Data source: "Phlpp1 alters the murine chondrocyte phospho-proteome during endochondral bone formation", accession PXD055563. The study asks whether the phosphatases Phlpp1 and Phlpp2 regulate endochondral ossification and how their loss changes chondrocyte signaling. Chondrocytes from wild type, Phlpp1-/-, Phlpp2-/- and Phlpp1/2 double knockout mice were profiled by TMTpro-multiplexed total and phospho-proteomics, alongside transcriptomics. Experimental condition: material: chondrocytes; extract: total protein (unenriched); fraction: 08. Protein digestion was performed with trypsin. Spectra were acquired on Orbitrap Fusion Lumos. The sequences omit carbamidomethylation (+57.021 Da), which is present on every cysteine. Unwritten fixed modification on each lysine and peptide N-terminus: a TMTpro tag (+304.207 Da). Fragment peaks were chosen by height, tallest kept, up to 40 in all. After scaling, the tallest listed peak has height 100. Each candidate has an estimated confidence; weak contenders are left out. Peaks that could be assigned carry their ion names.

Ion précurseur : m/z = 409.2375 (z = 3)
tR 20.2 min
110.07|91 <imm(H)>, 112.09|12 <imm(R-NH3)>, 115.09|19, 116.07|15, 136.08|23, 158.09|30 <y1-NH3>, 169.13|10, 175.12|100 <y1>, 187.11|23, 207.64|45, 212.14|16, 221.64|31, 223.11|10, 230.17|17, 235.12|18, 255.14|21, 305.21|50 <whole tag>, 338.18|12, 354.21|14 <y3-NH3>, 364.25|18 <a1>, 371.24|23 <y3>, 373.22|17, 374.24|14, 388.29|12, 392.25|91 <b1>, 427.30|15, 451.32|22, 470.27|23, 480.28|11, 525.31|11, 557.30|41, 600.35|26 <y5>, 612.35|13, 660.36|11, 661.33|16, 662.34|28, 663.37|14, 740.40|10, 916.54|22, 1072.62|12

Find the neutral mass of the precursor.
Subtract 1.00728 from the m/z and multiply the result by 3: 1224.691 Da.

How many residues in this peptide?
Its length is 8 residues.

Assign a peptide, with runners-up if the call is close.
SPHTQPVR [95%]

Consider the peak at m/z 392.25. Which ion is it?
Ion b1 is the peak at m/z 392.25: the first residue (S), charge 1+.

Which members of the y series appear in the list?
y1, y3 and y5.